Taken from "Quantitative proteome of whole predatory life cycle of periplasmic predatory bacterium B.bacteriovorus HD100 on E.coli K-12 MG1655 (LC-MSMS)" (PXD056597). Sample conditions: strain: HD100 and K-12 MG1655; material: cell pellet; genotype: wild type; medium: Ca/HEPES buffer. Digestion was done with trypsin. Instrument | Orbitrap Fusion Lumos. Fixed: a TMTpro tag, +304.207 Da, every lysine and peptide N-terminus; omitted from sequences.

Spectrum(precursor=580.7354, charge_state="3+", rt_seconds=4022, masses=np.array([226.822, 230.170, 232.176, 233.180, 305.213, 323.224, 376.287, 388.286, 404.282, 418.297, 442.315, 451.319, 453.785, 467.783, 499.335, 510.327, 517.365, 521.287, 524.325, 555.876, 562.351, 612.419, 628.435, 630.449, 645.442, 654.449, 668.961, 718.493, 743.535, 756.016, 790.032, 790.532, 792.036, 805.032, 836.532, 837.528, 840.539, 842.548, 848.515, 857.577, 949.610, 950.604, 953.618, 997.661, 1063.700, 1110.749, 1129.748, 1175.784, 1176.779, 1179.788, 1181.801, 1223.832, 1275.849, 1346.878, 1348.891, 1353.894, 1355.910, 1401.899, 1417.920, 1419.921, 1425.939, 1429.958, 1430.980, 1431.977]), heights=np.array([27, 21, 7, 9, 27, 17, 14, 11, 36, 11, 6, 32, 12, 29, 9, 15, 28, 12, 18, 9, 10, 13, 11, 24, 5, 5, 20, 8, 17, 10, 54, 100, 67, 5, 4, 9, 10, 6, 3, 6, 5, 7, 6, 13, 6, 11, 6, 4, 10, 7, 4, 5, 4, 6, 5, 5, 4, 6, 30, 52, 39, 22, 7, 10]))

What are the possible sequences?
VLLINKK
Assignment confidence: strong

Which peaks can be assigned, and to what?
tag ion 305.21, a1 376.29, b1 404.28, y2^2 442.32, y1 451.32, y3^2 499.34, b2 517.37, y4^2 555.88, y5^2 612.42, b3 630.45, b6^2 645.44, y6^2 668.96, b4 743.54, b5 857.58, y3 997.66, y4 1110.75, y5 1223.83

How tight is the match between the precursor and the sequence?
Compared with the calculated m/z (580.7358), the error amounts to -0.6 ppm.

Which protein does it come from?
Solute-binding protein family 3/N-terminal domain-containing protein (Bd1343, Q6MNB6), residues 92 to 98.